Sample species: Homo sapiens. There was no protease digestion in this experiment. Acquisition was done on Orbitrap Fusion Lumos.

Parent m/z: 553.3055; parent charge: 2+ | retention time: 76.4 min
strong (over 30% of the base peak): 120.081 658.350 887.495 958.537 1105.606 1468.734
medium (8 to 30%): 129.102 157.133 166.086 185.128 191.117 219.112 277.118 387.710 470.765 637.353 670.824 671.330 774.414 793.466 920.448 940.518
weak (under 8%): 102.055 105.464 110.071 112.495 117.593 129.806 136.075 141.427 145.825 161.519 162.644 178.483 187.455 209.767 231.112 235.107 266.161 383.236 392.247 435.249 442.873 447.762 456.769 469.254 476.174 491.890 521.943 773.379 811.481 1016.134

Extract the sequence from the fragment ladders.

Given a precursor m/z of 553.3055 and a charge of 2+, the neutral mass equals 1104.596 Da.

For the y series, read from the C-terminus and start from water plus a proton (19.018):
y1 166.086: +147.068 = F
y(n) 637.353: +471.267 = unidentified residues
y(n) 774.414: +137.061 = H
y(n) 887.495: +113.081 = L/I
y(n) 958.537: +71.042 = A
Whole peptide (MH+) minus the last y ion: 147.07 = F

Beginning at a proton (1.007), read the b ions from the N-terminus:
b2 219.112: +218.105 = tentatively A + F, order unknown
b4 469.254: +250.142 = tentatively H + L/I, order unknown
b(n) 811.481: +342.227 = unidentified residues
b(n) 940.518: +129.037 = E
Spacing between the final b ion and MH+ minus water: 147.08 = F

Reading, N- to C-terminus: FALH(342.227 Da)EF (unresolved stretches are given as masses). Leu and Ile weigh the same, so both are written L.

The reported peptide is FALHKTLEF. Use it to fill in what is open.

The gap of 342.227 is KTL, calculated 342.227.
Whole peptide: calculated 1104.597 Da, measured 1104.596.

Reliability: confident
Peak assignments:
m/z 102.06: imm(E)
m/z 110.07: imm(H)
m/z 120.08: imm(F)
m/z 157.13: int AL-CO
m/z 166.09: y1
m/z 185.13: int AL
m/z 191.12: a2
m/z 219.11: b2
m/z 266.16: int HK
m/z 277.12: y2-H2O
m/z 387.71: y6^2
m/z 435.25: y7-H2O^2
m/z 469.25: b4
m/z 470.77: b8^2
m/z 637.35: y5
m/z 774.41: y6
m/z 793.47: b7-H2O
m/z 811.48: b7
m/z 887.50: y7
m/z 940.52: b8
m/z 958.54: y8
m/z 1105.61: p